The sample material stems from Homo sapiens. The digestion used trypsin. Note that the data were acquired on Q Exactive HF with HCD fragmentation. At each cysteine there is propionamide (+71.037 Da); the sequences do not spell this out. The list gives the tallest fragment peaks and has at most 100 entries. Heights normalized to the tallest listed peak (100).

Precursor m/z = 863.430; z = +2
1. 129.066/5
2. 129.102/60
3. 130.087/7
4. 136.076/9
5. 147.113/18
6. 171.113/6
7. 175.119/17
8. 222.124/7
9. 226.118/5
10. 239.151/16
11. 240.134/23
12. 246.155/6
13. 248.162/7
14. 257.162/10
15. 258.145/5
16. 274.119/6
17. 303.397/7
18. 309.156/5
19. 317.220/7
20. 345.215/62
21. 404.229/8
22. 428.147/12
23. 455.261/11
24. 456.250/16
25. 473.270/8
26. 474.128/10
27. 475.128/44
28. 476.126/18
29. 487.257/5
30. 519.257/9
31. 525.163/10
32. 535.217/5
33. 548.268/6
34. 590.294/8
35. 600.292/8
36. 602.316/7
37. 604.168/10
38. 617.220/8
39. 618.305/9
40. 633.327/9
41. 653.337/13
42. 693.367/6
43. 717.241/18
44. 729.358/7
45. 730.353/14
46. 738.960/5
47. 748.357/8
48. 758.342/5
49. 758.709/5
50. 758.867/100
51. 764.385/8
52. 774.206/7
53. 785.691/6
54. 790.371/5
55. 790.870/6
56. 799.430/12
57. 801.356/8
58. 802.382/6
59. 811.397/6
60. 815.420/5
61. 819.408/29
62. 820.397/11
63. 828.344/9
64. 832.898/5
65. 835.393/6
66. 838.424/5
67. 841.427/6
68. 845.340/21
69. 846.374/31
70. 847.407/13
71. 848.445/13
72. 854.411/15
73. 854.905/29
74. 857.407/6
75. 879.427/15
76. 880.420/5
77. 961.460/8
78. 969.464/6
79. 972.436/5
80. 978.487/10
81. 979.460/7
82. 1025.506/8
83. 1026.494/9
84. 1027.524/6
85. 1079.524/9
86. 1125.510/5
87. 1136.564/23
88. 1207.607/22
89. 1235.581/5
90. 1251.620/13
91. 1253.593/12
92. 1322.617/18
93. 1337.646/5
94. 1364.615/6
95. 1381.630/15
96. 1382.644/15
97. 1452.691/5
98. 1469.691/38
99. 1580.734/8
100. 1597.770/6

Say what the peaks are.
| m/z | ion |
|---|---|
| 147.113 | y1 +K |
| 248.162 | y2 +T |
| 345.215 | y3 +P |
| 473.270 | y4 +Q |
| 602.316 | y5 +E |
| 879.427 | y7 +NY |
| 978.487 | y8 +V |
| 1079.524 | y9 +T |
| 1136.564 | y10 +G |
| 1207.607 | y11 +A |
| 1322.617 | y12 +D |
| 1469.691 | y13 +F |
| 1597.770 | y14 +Q |
| 257.162 | b2 +KQ |
| 404.229 | b3 +F |
| 519.257 | b4 +D |
| 590.294 | b5 +A |
| 748.357 | b7 +GT |
| 961.460 | b9 +VN |
| 1253.593 | b11 +YE |
| 1381.630 | b12 +Q |
| 790.371 | b14^2 +PT |
| 129.102 | y1-18 |
| 130.087 | y1-17 |
| 455.261 | y4-18 |
| 456.250 | y4-17 |
| 1452.691 | y13-17 |
| 1580.734 | y14-17 |
| 790.870 | y14-17^2 |
| 239.151 | b2-18 |
| 240.134 | b2-17 |
| 730.353 | b7-18 |
| 1235.581 | b11-18 |
| 1364.615 | b12-17 |
| 854.411 | p-18^2 |
| 854.905 | p-17^2 |
| 258.145 | internal GTV |
| 535.217 | internal NYEQ |
| 136.076 | imm. Y |
| 1382.644 | b12 M+1 |

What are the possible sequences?
KQFDAGTVNYEQPTK, secure, 99%

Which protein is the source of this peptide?
RNA-binding protein 5 (RBM5, P52756), residues 724 to 738.